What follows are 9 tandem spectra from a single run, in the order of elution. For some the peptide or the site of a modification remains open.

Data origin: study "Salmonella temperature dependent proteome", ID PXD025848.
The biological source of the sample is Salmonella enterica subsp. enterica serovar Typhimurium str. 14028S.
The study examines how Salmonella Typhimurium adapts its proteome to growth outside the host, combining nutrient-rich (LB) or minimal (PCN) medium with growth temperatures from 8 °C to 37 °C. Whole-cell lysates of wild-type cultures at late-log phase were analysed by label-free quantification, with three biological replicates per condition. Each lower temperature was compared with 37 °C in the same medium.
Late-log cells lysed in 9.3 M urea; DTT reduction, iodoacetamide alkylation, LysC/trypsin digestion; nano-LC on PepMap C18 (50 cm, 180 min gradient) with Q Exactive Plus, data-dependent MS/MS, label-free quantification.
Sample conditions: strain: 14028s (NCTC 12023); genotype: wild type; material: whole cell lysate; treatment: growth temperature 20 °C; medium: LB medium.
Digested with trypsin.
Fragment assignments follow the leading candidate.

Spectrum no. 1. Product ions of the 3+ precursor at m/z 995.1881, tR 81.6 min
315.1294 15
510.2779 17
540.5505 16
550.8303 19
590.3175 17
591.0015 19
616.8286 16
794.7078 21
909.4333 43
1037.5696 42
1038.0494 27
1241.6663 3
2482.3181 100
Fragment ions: y8 at 909.4333 | b19 2+ at 1037.5696 | b23 2+ at 1241.6663 | b23 at 2482.3181
Best match: LSELEARDKPEEVKPAPAIPPVDPQQE isolated at M+1, 60%

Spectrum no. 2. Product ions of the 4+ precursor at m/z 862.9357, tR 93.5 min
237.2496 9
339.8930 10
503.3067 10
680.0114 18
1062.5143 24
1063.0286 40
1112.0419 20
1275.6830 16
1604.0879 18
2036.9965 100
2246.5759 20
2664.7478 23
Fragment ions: y4 at 503.3067 | y20 2+ at 1062.5143 | y21 2+ at 1112.0419 | y19 at 2036.9965
Best match: IALPGDNTADSAVVSPSAVVDETSVAHDEPTARR isolated at M+1, 60%

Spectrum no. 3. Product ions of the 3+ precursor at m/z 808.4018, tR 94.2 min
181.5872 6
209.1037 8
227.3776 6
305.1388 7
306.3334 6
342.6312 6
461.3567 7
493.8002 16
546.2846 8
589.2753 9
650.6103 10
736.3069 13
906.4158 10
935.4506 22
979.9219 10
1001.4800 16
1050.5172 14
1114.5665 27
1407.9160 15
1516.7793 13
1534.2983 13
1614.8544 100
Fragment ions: b2 at 209.1037 | b3-H2O at 305.1388 | b12-H2O 2+ at 589.2753 | b7 at 736.3069 | b9 at 906.4158 | y8 at 1001.4800 | y19 2+ at 1050.5172 | y9 at 1114.5665 | y13 at 1516.7793
Best match: HANPC[+57.0215]GVAVSTTILDAYDRAYK isolated at M+1, 90%
Elemental formula: C105H164N30O34S

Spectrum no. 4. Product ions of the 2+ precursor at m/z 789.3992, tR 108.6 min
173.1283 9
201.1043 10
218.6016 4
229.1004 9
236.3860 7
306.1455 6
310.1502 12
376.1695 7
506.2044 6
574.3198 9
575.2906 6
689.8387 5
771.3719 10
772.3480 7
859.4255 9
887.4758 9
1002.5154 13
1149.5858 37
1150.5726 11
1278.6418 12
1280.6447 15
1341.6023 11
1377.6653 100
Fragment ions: a2 at 173.1283 | int PM-CO at 201.1043 | int PM at 229.1004 | int PMF at 376.1695 | y5 at 574.3198 | y10 2+ at 575.2906 | y8 at 887.4758 | y9 at 1002.5154 | y10 at 1149.5858 | y11 at 1280.6447 | y12 at 1377.6653
Best match: TVPMFN[+0.9840]EALAELNK, 85%
Elemental formula: C70H112N16O23S

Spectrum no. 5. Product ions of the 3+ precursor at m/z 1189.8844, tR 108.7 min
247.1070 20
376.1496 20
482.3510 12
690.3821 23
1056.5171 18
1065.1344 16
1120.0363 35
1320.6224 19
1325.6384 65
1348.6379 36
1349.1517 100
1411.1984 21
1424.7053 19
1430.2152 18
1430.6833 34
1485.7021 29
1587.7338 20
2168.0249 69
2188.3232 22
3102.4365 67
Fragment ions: b2-H2O at 247.1070 | b3-H2O at 376.1496 | y6 at 690.3821 | y25 2+ at 1320.6224 | y12 at 1325.6384 | y26 2+ at 1349.1517 | y13 at 1424.7053 | y27 2+ at 1430.6833 | y28-H2O 2+ at 1485.7021 | y30 2+ at 1587.7338
Best match: YTEADQYGSTVIAGEDAQ[+0.9840]KDVGEATYNPFADLK, 35%; or YTEADQ[+0.9840]YGSTVIAGEDAQKDVGEATYNPFADLK, 15%; or YTEADQYGSTVIAGEDAQKDVGEATYNPFADLK isolated at M+1, 5%

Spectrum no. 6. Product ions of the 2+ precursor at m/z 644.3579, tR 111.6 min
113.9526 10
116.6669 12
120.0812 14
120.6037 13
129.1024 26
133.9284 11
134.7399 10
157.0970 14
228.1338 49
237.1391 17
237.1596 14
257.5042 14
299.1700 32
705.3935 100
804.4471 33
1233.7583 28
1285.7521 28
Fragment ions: immonium F at 120.0812 | a1 at 129.1024 | b1 at 157.0970 | b2 at 228.1338 | b3 at 299.1700 | y7 at 705.3935 | y8 at 804.4471
Best match: [+43.0058]-IAAANVPAFVSGK, 40%

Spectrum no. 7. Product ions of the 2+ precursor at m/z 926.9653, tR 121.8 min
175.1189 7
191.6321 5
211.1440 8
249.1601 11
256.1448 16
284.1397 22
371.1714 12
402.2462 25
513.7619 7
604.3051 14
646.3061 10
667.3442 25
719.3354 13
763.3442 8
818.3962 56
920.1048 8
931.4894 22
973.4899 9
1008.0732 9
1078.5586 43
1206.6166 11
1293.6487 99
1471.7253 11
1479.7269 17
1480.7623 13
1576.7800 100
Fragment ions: y1 at 175.1189 | a2 at 249.1601 | int PW-CO at 256.1448 | int PW at 284.1397 | int PWS at 371.1714 | y4 at 402.2462 | y6 at 604.3051 | y7 at 719.3354 | y8 at 818.3962 | y9 at 931.4894 | y10 at 1078.5586 | y11 at 1206.6166 | y12 at 1293.6487 | y13 at 1479.7269 | y14 at 1576.7800
Best match: LYPWSQFIVDSN[+0.9840]GVAR, 98%
Elemental formula: C86H125N21O25

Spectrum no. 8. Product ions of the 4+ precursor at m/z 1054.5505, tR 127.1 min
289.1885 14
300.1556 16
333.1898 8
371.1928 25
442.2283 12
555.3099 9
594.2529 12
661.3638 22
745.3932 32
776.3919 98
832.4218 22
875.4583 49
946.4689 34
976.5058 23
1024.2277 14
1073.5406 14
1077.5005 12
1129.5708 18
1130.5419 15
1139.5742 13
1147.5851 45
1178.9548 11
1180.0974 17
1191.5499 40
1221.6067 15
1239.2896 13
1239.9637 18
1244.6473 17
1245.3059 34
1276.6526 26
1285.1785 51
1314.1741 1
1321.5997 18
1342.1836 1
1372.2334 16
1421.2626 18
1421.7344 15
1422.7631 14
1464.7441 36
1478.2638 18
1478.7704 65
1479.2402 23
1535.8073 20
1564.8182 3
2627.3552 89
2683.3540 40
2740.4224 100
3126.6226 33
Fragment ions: b3 at 300.1556 | y3 at 333.1898 | b4 at 371.1928 | int VN[+0.9840]NL at 442.2283 | b6 at 555.3099 | y6 at 661.3638 | y7 at 776.3919 | y8 at 875.4583 | y9 at 976.5058 | y10-NH3 at 1073.5406 | y11-H2O at 1129.5708 | y11-NH3 at 1130.5419 | y21 2+ at 1139.5742 | y11 at 1147.5851 | y35 3+ at 1244.6473 | b25 2+ at 1314.1741 | b27 2+ at 1421.2626 | b28 2+ at 1478.2638 | b15-H2O at 1564.8182 | b25 at 2627.3552 | b26 at 2740.4224
Best match: IDAALAQVDTLRSDLGAVQNRFNSAITNLGNTVN[+0.9840]NLTSAR, 85%
Elemental formula: C177H296N56O63

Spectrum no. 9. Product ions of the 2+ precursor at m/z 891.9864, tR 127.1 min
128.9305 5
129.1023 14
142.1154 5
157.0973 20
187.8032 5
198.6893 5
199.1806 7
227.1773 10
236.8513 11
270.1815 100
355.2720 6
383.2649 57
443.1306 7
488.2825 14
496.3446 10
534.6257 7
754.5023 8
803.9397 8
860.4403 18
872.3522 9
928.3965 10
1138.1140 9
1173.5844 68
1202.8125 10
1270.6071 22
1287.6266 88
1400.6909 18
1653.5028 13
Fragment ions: a1 at 129.1023 | b1 at 157.0973 | int LL-CO at 199.1806 | int LL at 227.1773 | b2 at 270.1815 | a3 at 355.2720 | b3 at 383.2649 | y5 at 488.2825 | b4 at 496.3446 | y9 at 860.4403 | y12 at 1173.5844 | y13-NH3 at 1270.6071 | y13 at 1287.6266 | y14 at 1400.6909
Best match: [+43.0058]-ILLINPTDSDAVGNAVK, 40%